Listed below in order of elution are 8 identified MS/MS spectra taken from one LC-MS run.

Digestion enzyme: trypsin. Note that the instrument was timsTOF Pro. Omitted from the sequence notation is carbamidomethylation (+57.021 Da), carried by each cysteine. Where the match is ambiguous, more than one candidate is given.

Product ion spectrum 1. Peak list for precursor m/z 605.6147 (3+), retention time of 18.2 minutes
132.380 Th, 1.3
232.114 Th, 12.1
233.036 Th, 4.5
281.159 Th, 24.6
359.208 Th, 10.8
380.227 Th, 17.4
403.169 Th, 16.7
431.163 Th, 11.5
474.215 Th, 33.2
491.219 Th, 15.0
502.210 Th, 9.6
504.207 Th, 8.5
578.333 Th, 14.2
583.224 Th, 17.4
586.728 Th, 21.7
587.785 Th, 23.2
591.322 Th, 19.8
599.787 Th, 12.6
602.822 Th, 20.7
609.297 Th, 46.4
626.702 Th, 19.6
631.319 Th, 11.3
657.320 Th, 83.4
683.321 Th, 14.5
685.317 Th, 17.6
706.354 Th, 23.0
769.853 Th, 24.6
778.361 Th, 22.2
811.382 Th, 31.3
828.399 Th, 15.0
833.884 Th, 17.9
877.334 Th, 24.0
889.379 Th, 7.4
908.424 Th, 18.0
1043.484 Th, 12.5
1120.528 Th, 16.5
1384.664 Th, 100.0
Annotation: 683.32 y5, 811.38 y6, 908.42 y7, 657.32 y11^2, 1384.66 y12, 778.36 y14^2, 431.16 b4, 502.21 b5, 769.85 y14-NH3^2, 889.38 b9-H2O, 232.11 a2, 403.17 a4
Match: CVGNAPPPNPQGCYRK, 90%
Mass error: -7.1 ppm | Matched intensity: 44% | Observed mass: 1813.822 Da

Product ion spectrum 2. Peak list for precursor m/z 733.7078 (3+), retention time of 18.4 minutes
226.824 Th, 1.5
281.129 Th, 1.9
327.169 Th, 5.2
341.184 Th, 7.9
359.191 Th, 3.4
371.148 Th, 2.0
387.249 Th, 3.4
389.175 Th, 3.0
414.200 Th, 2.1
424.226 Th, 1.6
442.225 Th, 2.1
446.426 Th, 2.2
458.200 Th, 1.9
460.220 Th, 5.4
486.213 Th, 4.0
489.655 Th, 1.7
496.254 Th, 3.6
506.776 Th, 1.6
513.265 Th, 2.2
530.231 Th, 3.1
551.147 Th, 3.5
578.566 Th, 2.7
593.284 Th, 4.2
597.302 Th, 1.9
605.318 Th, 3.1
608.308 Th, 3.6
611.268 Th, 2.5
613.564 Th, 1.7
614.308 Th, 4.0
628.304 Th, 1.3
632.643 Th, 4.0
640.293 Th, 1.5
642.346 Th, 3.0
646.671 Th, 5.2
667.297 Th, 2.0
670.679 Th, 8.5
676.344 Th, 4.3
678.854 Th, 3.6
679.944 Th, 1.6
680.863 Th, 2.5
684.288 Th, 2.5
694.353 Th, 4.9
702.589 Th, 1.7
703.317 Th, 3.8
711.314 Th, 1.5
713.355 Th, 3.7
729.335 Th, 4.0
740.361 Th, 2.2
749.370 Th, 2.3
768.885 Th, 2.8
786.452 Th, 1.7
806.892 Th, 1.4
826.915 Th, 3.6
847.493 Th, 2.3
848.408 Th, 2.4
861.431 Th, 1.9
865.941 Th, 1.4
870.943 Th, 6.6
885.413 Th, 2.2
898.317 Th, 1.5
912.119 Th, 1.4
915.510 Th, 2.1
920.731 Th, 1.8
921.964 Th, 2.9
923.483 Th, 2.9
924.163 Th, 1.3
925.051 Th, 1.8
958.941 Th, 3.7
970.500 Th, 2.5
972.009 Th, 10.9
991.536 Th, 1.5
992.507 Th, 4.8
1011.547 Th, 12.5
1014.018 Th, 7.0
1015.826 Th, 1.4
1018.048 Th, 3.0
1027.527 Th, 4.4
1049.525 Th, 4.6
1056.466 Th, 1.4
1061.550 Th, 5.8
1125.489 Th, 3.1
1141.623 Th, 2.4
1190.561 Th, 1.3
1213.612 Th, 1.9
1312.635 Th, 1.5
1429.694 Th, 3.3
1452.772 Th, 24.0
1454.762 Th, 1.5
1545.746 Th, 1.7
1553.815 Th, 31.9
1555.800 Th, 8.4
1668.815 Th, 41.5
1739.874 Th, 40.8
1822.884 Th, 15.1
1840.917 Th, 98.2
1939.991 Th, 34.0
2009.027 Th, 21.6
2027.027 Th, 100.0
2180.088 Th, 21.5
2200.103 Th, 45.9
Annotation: 1011.55 y10, 1452.77 y14, 1553.82 y15, 1739.87 y17, 1840.92 y18, 1939.99 y19, 970.50 y19^2, 2027.03 y20, 1014.02 y20^2, 676.34 y20^3, 1049.53 y21^2, 359.19 b4, 861.43 y17-H2O^2, 2009.03 y20-H2O, 341.18 b4-H2O, 442.23 b5-H2O, 513.27 b6-H2O, 729.34 b8-H2O
Match: TASVTADTPSEKPESSKPAAPK, 90%
Mass error: -2.3 ppm | Matched intensity: 53% | Observed mass: 2198.102 Da

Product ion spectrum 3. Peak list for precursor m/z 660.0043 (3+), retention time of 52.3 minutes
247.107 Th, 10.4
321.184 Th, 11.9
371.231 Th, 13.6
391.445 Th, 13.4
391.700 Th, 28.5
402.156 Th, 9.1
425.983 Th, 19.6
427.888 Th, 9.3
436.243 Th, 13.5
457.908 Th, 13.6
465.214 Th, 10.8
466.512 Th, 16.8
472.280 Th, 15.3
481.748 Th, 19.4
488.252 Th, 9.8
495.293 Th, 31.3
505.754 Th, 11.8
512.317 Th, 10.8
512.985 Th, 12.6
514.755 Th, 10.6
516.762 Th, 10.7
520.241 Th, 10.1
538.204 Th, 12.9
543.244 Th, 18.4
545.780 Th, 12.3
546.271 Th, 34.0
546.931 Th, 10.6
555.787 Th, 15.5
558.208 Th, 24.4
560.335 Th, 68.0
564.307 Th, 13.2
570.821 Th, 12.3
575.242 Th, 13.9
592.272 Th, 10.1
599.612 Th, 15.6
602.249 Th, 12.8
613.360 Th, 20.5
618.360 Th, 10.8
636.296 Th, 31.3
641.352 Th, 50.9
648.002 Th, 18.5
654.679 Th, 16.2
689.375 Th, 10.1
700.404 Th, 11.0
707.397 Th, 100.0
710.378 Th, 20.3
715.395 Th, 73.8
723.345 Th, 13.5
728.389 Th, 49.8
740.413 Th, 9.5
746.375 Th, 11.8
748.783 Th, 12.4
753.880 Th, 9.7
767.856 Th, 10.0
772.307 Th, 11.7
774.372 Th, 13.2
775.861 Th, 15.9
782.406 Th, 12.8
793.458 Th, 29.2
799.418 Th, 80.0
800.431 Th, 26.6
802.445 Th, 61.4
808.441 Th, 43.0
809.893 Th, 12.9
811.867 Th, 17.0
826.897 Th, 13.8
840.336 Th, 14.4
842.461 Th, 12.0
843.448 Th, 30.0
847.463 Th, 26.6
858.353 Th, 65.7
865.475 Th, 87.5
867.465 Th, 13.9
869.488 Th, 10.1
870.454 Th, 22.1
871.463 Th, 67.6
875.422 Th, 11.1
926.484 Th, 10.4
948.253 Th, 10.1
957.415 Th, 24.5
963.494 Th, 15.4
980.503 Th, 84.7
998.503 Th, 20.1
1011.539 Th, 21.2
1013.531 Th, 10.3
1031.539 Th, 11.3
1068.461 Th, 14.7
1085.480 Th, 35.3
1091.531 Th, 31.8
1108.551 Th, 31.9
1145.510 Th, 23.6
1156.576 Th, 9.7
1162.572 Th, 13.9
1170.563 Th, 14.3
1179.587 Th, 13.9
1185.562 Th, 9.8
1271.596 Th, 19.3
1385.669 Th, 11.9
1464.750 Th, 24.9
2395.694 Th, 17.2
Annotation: 560.34 y5, 707.40 y6, 808.44 y7, 865.48 y8, 980.50 y9, 1108.55 y10, 1179.59 y11, 512.32 b4, 641.35 b5, 321.18 b5^2, 728.39 b6, 799.42 b7, 870.45 b8, 998.50 b9, 1170.56 b11, 1271.60 b12, 636.30 b12^2, 472.28 y4-NH3, 847.46 y8-H2O, 963.49 y9-NH3, 481.75 y9-H2O^2, 1091.53 y10-NH3, 545.78 y10-H2O^2, 546.27 y10-NH3^2, 1162.57 y11-NH3, 495.29 b4-NH3, 710.38 b6-H2O, 782.41 b7-NH3, 391.70 b7-NH3^2, 371.23 a3, 613.36 a5, 842.46 a8, 402.16 int. QDGT
Match: LRELESAAQDGTFAQLTK, 99%
Mass error: -13.0 ppm | Matched intensity: 47% | Observed mass: 1976.991 Da

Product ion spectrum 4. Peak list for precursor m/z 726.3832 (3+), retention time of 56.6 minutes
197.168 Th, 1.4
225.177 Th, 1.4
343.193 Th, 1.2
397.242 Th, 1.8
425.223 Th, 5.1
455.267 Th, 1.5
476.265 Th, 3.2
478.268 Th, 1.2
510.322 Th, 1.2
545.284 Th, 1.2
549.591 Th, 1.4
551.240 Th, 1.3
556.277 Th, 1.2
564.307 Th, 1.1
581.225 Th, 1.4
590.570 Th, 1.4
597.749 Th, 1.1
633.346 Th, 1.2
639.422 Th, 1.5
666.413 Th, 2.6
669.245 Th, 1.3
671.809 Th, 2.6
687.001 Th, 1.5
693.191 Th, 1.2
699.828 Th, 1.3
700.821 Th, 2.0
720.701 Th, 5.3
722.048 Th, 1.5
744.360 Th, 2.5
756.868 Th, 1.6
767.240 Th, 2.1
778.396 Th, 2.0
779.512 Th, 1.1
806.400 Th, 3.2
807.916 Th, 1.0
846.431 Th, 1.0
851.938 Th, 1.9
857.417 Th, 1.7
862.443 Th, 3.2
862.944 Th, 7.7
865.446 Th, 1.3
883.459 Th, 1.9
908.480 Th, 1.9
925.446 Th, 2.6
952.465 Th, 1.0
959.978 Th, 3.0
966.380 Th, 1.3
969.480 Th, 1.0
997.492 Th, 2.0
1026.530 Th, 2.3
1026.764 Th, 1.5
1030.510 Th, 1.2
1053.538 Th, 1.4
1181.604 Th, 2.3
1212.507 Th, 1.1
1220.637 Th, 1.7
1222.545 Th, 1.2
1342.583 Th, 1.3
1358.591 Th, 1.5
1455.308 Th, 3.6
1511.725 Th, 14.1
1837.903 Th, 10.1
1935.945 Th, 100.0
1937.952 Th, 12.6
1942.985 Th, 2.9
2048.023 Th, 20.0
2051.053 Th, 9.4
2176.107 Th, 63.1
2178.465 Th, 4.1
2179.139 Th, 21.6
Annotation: 476.27 y4, 556.28 y9^2, 699.83 y12^2, 1511.73 y13, 862.44 y15^2, 1935.95 y17, 666.41 b6, 779.51 b7, 807.92 b14^2, 545.28 y5-H2O, 865.45 y7-NH3, 1222.55 y10-H2O, 959.98 y17-NH3^2, 720.70 p-NH3^3
Match: KLPDLVLGTEDNRYSLSEK, 90%
Mass error: -4.5 ppm | Matched intensity: 38% | Observed mass: 2176.128 Da

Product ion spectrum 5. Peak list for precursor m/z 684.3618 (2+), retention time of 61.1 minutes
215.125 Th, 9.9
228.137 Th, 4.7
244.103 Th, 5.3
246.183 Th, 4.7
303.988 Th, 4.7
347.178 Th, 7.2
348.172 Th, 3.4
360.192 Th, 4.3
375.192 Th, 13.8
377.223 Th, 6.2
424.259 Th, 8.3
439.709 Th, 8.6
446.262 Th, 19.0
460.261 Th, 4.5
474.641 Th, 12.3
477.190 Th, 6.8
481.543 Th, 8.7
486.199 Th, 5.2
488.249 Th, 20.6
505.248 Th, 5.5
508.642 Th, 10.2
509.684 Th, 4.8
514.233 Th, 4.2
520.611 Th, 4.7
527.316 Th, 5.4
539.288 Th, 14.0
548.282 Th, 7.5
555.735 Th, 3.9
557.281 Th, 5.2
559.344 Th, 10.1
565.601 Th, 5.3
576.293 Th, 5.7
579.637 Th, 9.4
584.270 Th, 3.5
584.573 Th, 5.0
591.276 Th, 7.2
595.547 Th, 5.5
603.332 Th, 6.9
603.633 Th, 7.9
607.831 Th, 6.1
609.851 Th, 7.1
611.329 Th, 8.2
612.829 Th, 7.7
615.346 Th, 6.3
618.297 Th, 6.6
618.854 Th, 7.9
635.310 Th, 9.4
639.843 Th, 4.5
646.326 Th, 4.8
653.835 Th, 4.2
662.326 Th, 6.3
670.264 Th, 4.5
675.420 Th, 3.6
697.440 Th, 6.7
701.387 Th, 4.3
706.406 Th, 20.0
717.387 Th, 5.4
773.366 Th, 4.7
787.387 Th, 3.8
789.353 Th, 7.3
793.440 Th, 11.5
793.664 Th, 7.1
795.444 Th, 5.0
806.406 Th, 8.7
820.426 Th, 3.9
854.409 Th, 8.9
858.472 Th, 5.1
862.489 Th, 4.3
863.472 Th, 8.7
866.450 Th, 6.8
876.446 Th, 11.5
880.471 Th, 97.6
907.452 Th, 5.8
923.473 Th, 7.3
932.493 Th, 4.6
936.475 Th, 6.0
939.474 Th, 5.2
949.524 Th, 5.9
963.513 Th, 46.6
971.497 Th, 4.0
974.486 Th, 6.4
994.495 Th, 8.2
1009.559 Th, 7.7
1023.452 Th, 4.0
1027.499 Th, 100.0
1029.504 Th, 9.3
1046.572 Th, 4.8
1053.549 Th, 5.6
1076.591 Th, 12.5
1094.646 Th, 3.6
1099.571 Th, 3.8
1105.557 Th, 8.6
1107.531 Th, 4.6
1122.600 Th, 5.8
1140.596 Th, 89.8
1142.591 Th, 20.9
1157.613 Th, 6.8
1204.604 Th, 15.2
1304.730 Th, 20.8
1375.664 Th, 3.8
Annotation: 246.18 y2, 446.26 y4, 559.34 y5, 706.41 y6, 793.44 y7, 880.47 y8, 1027.50 y9, 1140.60 y10, 228.14 b3, 488.25 b5, 662.33 b7, 963.51 y9-CH4SO, 505.25 y9-H2O^2, 1076.59 y10-CH4SO, 1122.60 y10-H2O, 611.33 y11-H2O^2, 639.84 y12-H2O^2, 557.28 b6-H2O, 858.47 b9-CH4SO, 1157.61 b12-CH4SO, 460.26 a5, 360.19 int. VLM[Oxidation]
Match: AGVLM[Oxidation]SSFIAEVK, 99%
Mass error: -5.5 ppm | Matched intensity: 48% | Observed mass: 1366.709 Da

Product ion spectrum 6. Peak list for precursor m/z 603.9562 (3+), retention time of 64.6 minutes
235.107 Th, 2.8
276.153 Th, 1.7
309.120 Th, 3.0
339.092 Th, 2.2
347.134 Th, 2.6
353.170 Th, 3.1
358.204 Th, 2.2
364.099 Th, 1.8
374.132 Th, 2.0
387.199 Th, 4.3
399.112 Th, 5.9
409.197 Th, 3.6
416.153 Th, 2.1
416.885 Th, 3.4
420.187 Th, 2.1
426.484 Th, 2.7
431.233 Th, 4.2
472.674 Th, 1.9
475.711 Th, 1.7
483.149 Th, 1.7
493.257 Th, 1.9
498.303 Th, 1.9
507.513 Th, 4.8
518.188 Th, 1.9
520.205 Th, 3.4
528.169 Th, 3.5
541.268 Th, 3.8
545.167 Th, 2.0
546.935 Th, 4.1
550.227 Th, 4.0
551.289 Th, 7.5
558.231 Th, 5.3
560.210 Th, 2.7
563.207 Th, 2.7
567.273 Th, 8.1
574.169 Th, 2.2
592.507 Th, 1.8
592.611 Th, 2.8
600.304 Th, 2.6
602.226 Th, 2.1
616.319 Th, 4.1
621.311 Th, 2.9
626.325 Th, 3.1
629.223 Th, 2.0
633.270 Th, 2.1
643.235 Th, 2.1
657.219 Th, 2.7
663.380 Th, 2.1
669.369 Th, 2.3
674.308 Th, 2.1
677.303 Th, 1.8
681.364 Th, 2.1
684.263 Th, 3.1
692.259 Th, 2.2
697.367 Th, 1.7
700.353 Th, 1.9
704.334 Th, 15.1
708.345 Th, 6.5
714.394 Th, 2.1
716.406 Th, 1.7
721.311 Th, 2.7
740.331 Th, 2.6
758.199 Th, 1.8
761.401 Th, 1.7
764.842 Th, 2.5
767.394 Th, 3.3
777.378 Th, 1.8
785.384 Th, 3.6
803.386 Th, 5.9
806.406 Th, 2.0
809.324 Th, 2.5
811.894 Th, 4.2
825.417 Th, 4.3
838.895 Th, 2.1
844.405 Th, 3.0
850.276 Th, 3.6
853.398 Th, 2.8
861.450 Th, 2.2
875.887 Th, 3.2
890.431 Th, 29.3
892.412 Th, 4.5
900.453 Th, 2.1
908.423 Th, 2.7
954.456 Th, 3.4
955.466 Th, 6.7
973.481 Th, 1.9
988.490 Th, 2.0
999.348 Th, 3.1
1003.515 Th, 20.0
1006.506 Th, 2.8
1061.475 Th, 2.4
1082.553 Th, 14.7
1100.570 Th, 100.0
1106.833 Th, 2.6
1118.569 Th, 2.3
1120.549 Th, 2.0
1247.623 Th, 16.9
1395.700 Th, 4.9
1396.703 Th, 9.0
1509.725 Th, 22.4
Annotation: 276.15 y2, 567.27 y4, 704.33 y5, 890.43 y7, 1003.52 y8, 1100.57 y9, 1247.62 y10, 1509.73 y12, 563.21 b5, 785.38 y6-H2O, 493.26 y8-H2O^2, 1082.55 y9-H2O, 838.90 y14-H2O^2, 399.11 b4-NH3, 692.26 b6-H2O, 558.23 int. HYQE, 697.37 int. PLSVHY
Match: DGQDFFPLSVHYQEK, 99%
Mass error: +5.4 ppm | Matched intensity: 51% | Observed mass: 1808.847 Da

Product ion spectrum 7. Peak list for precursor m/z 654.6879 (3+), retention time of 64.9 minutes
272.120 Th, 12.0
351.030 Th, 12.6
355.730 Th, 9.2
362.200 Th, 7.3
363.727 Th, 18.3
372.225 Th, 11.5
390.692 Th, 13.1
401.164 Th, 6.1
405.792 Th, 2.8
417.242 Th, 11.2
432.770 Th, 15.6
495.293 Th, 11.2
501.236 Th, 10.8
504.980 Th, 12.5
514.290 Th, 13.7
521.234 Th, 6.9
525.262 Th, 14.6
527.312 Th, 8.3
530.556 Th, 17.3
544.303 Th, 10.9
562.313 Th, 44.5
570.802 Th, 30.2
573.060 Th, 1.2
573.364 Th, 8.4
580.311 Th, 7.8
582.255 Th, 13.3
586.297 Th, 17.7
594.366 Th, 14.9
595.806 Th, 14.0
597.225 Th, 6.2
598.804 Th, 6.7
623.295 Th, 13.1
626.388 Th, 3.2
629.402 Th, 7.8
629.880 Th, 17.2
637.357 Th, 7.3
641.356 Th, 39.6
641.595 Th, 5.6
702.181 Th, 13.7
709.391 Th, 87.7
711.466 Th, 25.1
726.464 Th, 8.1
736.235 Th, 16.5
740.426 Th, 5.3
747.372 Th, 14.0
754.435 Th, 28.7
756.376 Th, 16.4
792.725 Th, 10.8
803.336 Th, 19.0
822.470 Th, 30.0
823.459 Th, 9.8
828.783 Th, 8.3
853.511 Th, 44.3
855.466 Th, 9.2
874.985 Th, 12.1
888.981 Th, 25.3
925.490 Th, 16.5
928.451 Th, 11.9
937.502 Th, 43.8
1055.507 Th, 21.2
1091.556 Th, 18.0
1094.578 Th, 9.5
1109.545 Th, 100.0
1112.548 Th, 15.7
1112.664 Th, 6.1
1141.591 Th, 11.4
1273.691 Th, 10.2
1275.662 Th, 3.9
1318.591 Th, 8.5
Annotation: 362.20 y3, 562.31 y5, 709.39 y6, 822.47 y7, 937.50 y8, 1109.55 y10, 641.36 b6, 754.44 b7, 853.51 b8, 570.80 b11^2, 544.30 y5-H2O, 1091.56 y10-H2O, 595.81 y11-H2O^2, 495.29 b5-H2O, 401.16 int. GDDL
Match: IGDKVQLVGDDLFVTNTK, 90%
Mass error: -2.6 ppm | Matched intensity: 45% | Observed mass: 1961.042 Da

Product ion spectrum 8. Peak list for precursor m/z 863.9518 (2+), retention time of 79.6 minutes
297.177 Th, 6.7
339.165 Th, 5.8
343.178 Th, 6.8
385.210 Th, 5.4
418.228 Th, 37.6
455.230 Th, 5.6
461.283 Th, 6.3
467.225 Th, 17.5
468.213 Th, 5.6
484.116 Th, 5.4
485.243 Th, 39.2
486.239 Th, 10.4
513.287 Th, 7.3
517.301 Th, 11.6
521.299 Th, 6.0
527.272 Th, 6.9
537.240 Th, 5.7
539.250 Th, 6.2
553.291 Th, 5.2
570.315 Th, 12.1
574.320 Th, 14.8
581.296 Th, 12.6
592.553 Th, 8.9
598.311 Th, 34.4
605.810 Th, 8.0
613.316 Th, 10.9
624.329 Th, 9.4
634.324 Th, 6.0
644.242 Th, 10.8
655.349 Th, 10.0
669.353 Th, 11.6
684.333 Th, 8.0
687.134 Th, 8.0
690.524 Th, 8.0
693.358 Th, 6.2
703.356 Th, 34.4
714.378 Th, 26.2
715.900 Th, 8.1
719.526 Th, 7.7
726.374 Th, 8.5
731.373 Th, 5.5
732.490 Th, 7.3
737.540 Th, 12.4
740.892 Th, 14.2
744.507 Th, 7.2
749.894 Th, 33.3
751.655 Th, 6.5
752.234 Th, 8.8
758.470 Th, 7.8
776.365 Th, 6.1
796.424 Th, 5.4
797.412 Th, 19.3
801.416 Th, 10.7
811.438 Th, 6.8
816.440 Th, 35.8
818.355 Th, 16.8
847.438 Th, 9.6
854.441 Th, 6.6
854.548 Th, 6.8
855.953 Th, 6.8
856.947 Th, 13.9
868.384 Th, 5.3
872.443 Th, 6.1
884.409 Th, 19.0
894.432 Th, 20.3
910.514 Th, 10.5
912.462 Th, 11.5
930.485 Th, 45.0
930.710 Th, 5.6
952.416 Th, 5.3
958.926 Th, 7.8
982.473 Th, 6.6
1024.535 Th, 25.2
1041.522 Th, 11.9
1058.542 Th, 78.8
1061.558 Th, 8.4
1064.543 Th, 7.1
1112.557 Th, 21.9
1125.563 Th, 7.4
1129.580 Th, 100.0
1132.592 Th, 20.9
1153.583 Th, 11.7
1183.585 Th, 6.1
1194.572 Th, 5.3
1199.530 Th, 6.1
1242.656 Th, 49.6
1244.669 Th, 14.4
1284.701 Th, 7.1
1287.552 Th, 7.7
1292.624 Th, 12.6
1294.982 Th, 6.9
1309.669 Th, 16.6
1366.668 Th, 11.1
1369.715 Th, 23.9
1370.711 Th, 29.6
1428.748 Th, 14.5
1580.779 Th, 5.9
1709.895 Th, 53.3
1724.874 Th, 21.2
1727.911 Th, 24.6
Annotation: 418.23 y4, 517.30 y5, 574.32 y6, 703.36 y7, 816.44 y8, 930.49 y9, 1058.54 y10, 1129.58 y11, 1242.66 y12, 1370.71 y13, 714.38 y14^2, 749.89 y15^2, 485.24 b5, 598.31 b6, 669.35 b7, 797.41 b8, 1024.54 b10, 1153.58 b11, 1309.67 b13, 1580.78 b16, 912.46 y9-H2O, 1041.52 y10-NH3, 1112.56 y11-NH3, 613.32 y12-NH3^2, 740.89 y15-H2O^2, 339.17 b4-H2O, 467.23 b5-H2O, 468.21 b5-NH3, 581.30 b6-NH3, 894.43 b9-NH3, 1292.62 b13-NH3
Match: DLAGQIAQNIEGVGDVK, 99%
Mass error: -0.4 ppm | Matched intensity: 55% | Observed mass: 1725.889 Da